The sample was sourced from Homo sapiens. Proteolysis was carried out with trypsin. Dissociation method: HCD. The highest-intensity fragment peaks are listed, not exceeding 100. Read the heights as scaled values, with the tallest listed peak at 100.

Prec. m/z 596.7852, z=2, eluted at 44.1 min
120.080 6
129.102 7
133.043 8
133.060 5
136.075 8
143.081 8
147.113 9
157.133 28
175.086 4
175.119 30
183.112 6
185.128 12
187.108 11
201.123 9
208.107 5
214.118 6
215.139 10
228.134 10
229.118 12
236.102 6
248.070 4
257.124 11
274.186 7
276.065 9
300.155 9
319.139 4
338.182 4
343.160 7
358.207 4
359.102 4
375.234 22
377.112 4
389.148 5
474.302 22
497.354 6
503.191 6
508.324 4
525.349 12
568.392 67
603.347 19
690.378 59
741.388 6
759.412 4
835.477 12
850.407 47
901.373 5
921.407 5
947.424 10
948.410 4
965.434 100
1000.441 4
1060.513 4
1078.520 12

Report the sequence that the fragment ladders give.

The 2+ precursor at m/z 596.7852 corresponds to a neutral mass of 1191.556 Da.

The y series is read from the C-terminus and starts from water plus a proton (19.018):
y1 175.119: +156.101 = R
y2 274.186: +99.067 = V
y3 375.234: +101.048 = T
y4 474.302: +99.068 = V
y5 603.347: +129.045 = E
y6 690.378: +87.031 = S
y7 850.407: +160.029 = C(+57.02)
y8 965.434: +115.027 = D
y9 1078.520: +113.086 = L/I
Difference between MH+ and the last y ion: 114.04 = possibly N, or G + G

The b series goes from the N-terminus, and its starting value is a proton (1.007):
b2 228.134: +227.127 = maybe A + R, or L/I + N, or Q + V; order not shown
b3 343.160: +115.026 = D
b4 503.191: +160.031 = C(+57.02)

From these steps alone: <gap 114.04>LDC(cam)SEVTVR. L is written for L/I.

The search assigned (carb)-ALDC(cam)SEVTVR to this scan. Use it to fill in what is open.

114.04 = (carb)-A (calculated 114.043)
The whole peptide comes to 1191.555 Da, against 1191.556 measured.

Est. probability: 0.99
Peaks accounted for: imm(C(cam)) at 133.043 | y1 at 175.119 | internal-VT-18 at 183.112 | internal-VT at 201.123 | b2 at 228.134 | internal-LD at 229.118 | internal-C(cam)S at 248.070 | y2 at 274.186 | internal-DC(cam) at 276.065 | b3 at 343.160 | y3-17 at 358.207 | internal-C(cam)SE-18 at 359.102 | y3 at 375.234 | internal-C(cam)SE at 377.112 | internal-LDC(cam) at 389.148 | y4 at 474.302 | b4 at 503.191 | y5 at 603.347 | y6 at 690.378 | y7 at 850.407 | b8-18 at 901.373 | y8-18 at 947.424 | y8-17 at 948.410 | y8 at 965.434 | b9-18 at 1000.441 | y9-18 at 1060.513 | y9 at 1078.520